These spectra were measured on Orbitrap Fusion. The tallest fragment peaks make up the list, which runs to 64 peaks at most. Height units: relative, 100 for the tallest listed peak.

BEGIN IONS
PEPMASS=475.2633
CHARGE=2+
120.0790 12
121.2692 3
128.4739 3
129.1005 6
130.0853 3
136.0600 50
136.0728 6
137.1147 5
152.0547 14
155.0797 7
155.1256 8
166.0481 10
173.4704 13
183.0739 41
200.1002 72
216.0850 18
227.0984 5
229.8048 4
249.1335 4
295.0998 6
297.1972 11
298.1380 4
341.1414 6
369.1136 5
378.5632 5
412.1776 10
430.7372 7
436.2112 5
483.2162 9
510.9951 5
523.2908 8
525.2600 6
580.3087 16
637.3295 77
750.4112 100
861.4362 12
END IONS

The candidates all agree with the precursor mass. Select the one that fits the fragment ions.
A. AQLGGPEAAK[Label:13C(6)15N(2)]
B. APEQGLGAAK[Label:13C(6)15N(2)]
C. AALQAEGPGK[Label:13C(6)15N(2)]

Select A (AQLGGPEAAK[Label:13C(6)15N(2)]). How many b and y ions match? 7 for A, 4 for B and 1 for C.

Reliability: 99%
Peak labels: 137.1147 y1-H2O, 155.0797 int(GP), 155.1256 y1, 183.0739 b2-NH3, 200.1002 b2, 227.0984 int(PE), 297.1972 y3, 298.1380 int(PEA), 341.1414 int(GGPE), 430.7372 y9-H2O^2, 523.2908 y5, 580.3087 y6, 637.3295 y7, 750.4112 y8, 861.4362 y9-NH3